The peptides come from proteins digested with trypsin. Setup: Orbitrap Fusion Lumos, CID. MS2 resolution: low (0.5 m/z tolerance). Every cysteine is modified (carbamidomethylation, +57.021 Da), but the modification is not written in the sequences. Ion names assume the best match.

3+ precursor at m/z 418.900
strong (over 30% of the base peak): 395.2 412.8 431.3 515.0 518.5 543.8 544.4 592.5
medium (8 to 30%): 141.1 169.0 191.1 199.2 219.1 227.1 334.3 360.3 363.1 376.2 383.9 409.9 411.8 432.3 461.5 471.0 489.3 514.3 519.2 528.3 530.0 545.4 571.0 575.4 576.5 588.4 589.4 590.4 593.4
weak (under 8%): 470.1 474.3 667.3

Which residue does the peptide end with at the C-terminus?
Lysine (K)

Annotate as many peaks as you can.
| m/z | ion |
|---|---|
| 412.8 | y8 2+ |
| 395.2 | y11 3+ |
| 543.8 | y10 2+ |
| 592.5 | y11 2+ |
| 431.3 | b4 |
| 489.3 | y5 |
| 141.1 | a2 |
| 169.0 | b2 |
| 588.4 | y6 |
| 363.1 | y7 2+ or y10 3+ |
| 432.3 | b4 13C |
| 376.2 | y4 |
| 383.9 | b7 2+ |
| 334.3 | b6 2+ |
| 667.3 | b6 |
| 470.1 | y9 2+ |

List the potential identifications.
  APFDVHVLATGK (confidence 99%)

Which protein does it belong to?
Proline--tRNA ligase (proS, U1F940), residues 488 to 499.

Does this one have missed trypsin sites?
Zero.

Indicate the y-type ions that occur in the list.
y4, y5, y6, y8, y9, y10 and y11.

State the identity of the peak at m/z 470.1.
You are looking at y9 2+ at m/z 470.1, which corresponds to the last 9 residues (DVHVLATGK), charge 2+.